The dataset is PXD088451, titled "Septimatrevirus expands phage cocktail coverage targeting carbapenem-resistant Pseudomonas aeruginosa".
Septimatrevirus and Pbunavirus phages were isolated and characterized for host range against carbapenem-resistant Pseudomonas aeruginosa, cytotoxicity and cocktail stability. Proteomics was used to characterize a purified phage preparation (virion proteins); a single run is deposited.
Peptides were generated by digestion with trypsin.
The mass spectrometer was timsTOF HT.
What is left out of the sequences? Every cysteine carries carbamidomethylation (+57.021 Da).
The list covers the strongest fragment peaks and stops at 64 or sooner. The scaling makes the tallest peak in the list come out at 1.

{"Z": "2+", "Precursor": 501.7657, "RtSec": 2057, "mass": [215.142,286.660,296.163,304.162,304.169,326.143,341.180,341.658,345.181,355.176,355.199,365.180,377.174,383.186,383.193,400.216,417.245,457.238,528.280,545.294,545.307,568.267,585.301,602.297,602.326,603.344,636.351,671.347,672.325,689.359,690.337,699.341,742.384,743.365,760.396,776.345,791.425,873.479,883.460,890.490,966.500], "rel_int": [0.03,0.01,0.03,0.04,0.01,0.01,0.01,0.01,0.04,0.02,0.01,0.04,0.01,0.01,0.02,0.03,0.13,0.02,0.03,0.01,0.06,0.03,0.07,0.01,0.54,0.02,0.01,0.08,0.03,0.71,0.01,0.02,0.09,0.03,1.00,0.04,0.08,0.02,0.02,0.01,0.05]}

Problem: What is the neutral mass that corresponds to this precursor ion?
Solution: 1001.517 Da [(m/z − 1.00728) × 2].

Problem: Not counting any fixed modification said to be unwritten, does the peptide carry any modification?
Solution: None to report.

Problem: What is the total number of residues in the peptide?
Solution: The peptide has 9 residues.

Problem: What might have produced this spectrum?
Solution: ELASGQLER
Estimated probability: 0.99

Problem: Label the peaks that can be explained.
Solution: 760.396 [y7]; 689.359 [y6]; 602.326 [y5]; 417.245 [y3]; 742.384 [y7-H2O]; 671.347 [y6-H2O]; 585.301 [y5-NH3]; 545.307 [y4]; 304.162 [y2]; 345.181 [y6^2]; 743.365 [y7-NH3]; 296.163 [b3-H2O]; 215.142 [a2]; 568.267 [b6-H2O]; 528.280 [y4-NH3]; 672.325 [y6-NH3]; 400.216 [y3-NH3]; 873.479 [y8]; 383.193 [b4-H2O]

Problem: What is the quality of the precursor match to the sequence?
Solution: The theoretical value, m/z 501.7644, yields a relative error of +2.7 ppm.